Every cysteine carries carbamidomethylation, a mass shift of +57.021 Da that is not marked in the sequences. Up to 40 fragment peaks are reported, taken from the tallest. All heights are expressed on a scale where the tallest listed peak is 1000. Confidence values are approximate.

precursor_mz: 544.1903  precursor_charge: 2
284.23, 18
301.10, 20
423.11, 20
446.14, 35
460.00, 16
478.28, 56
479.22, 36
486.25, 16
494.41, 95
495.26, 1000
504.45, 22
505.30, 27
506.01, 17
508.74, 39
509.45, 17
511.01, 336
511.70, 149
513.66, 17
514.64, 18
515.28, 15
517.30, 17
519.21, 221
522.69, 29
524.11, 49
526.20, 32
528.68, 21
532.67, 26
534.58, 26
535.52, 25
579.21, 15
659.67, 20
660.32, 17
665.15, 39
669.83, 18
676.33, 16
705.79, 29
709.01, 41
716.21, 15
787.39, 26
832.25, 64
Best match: SPAS(ph)PGPLS(ph)D (60%); alternatively S(ph)PASPGPLS(ph)D (25%)
The doubt is over which residue is modified.
Fragment annotation, taking the likeliest candidate:
284.23, 18 <?>
301.10, 20 <y2>
423.11, 20 <b4>
446.14, 35 <?>
460.00, 16 <?>
478.28, 56 <?>
479.22, 36 <?>
486.25, 16 <?>
494.41, 95 <?>
495.26, 1000 <precursor-H3PO4²⁺>
504.45, 22 <?>
505.30, 27 <?>
506.01, 17 <?>
508.74, 39 <?>
509.45, 17 <?>
511.01, 336 <y4>
511.70, 149 <?>
513.66, 17 <?>
514.64, 18 <?>
515.28, 15 <?>
517.30, 17 <?>
519.21, 221 <?>
522.69, 29 <?>
524.11, 49 <?>
526.20, 32 <?>
528.68, 21 <?>
532.67, 26 <?>
534.58, 26 <?>
535.52, 25 <?>
579.21, 15 <?>
659.67, 20 <?>
660.32, 17 <?>
665.15, 39 <y6>
669.83, 18 <?>
676.33, 16 <?>
705.79, 29 <?>
709.01, 41 <?>
716.21, 15 <?>
787.39, 26 <b8>
832.25, 64 <y7>

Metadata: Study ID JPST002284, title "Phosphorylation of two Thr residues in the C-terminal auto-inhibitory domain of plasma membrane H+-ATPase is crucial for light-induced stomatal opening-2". organism=Arabidopsis thaliana. Sample conditions: material: guard cell protoplasts; extract: phosphopeptide enrichment (HAMMOC titania). Protease: trypsin. Measured on LTQ Orbitrap. Fragment masses are of low resolution, good to about 0.5 m/z.